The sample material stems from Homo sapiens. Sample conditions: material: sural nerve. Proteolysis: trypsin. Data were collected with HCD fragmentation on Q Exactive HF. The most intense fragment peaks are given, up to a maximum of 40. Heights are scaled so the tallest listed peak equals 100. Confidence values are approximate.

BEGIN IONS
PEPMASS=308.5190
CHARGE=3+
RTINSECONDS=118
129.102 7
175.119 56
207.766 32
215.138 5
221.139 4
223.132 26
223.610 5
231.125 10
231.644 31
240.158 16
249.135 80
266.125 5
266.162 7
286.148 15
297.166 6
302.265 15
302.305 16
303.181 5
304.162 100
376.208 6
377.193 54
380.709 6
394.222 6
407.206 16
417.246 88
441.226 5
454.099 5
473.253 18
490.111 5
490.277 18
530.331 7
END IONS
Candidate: KHQLLER, 99%
Chemical formula: C40H70N14O11 | Calculated monoisotopic mass: 922.5348 Da | Error: +0.3 ppm | Matched intensity: 66% | Backbone bonds with an ion: 5 of 6 | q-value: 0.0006 | Taxon: Homo sapiens | Precursor neutral mass: 922.535 Da | Order not shown by the fragments: K1-H2
Ions assigned: 175.119 (y1 +R), 304.162 (y2 +E), 417.246 (y3 +L), 530.331 (y4 +L), 266.162 (b2 +KH), 394.222 (b3 +Q), 286.148 (y2-H2O), 249.135 (b2-NH3), 376.208 (b3-H2O), 377.193 (b3-NH3), 490.277 (b4-NH3), 266.125 (HQ internal)